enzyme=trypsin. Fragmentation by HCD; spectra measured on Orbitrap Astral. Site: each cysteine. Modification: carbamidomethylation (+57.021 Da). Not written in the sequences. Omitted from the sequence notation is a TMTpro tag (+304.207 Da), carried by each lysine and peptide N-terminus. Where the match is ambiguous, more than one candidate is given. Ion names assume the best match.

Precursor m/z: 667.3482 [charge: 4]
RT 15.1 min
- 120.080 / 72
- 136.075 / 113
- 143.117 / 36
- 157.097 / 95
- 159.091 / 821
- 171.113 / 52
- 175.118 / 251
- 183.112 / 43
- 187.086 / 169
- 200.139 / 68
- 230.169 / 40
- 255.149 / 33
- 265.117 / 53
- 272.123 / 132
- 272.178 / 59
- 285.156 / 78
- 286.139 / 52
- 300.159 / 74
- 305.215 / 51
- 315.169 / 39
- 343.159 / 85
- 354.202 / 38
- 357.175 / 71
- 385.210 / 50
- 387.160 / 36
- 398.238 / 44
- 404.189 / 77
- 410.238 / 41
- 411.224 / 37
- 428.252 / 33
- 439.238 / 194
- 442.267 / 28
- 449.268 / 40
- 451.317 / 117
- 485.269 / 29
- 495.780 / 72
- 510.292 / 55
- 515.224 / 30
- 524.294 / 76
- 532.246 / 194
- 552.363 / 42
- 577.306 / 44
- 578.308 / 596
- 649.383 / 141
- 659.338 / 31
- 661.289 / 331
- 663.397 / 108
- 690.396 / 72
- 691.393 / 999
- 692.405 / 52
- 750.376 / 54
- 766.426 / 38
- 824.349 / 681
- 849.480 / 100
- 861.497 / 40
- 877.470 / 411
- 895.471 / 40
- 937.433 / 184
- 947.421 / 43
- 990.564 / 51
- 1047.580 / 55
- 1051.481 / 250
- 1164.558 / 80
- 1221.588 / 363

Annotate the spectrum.
175.118 is y1, 404.189 is y3, 532.246 is y4, 661.289 is y5, 824.349 is y6, 937.433 is y7, 1051.481 is y8, 1164.558 is y9, 1221.588 is y10, 895.471 is y16++, 449.268 is b2, 578.308 is b3, 691.393 is b4, 877.470 is b5, 990.564 is b6, 1047.580 is b7, 387.160 is y3-NH3, 515.224 is y4-NH3, 663.397 is a4, 849.480 is a5, 143.117 is internal LG-CO, 157.097 is internal GV, 171.113 is internal LG, 272.123 is internal GVD, 285.156 is internal GLN, 286.139 is internal VDA, 343.159 is internal GVDA, 357.175 is internal DALG, 385.210 is internal LGVD, 398.238 is internal LGLN, 136.075 is imm Y, 159.091 is imm W, 305.215 is tag ion

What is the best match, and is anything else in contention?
{"GSELWLGVDALGLNIYEQNDR": 0.99}

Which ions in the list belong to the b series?
b2, b3, b4, b5, b6 and b7.

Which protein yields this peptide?
Moesin (MSN, P26038), residues 213 to 233.

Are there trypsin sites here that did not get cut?
None present.

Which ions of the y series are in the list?
y1, y3, y4, y5, y6, y7, y8, y9, y10 and y16.